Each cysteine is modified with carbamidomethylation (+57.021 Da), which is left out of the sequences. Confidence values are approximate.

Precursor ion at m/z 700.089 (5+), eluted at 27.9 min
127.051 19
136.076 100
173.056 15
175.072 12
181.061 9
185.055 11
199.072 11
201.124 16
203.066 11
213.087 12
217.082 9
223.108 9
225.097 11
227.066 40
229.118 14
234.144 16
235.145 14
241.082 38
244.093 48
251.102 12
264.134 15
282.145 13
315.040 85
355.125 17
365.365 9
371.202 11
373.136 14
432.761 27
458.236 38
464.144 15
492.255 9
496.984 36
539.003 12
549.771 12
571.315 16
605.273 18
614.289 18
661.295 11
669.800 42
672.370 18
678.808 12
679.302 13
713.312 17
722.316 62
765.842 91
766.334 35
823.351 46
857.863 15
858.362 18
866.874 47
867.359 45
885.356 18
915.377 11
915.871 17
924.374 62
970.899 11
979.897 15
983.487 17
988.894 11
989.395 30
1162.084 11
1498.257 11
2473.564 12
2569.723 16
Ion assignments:
Y immonium 136.08
b2 173.06
int. SS 175.07
int. DS-H2O 185.06
int. SE-H2O 199.07
int. LS 201.12
int. DS 203.07
int. PD 213.09
int. SE 217.08
int. SY-CO 223.11
int. SH 225.10
int. VE 229.12
y2 234.14
int. DQ 244.09
int. SY 251.10
int. EDQ-H2O 355.13
y3 371.20
int. EDQ 373.14
y4 458.24
y9²⁺ 492.26
y10²⁺ 549.77
y5 571.32
y11-H2O²⁺ 605.27
y11²⁺ 614.29
y12-H2O²⁺ 669.80
y6 672.37
y12²⁺ 678.81
y13-H2O²⁺ 713.31
y13²⁺ 722.32
y14²⁺ 765.84
y15²⁺ 823.35
y16-H2O²⁺ 857.86
y16-NH3²⁺ 858.36
y16²⁺ 866.87
b9-H2O 867.36
b9 885.36
y17-H2O²⁺ 915.38
y17-NH3²⁺ 915.87
y17²⁺ 924.37
y18-H2O²⁺ 979.90
y9 983.49
y18²⁺ 988.89
y18²⁺ M+1 989.40
Candidates, best first:
* GDNPDPTTSYVEDQEDSDSSEEDSSHTLSHSK via the M+1 peak	fairly high
Modifications: none
Formula: C139H207N39O67
Intensity explained: 70%
Bonds covered: 17 of 31
Protein match: Dentin matrix acidic phosphoprotein 1 (DMP1, Q13316)
Protein positions: 365-396
Organism: Homo sapiens
Neutral mass: 3495.409 Da (M+1 peak)
Residues the ladder does not order: G1-D2, N3-S9, Y10-Q14, S24-H26, S31-K32

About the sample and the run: Biological source: Homo sapiens. Digestion was done with trypsin. Tandem mass spectra were obtained by HCD.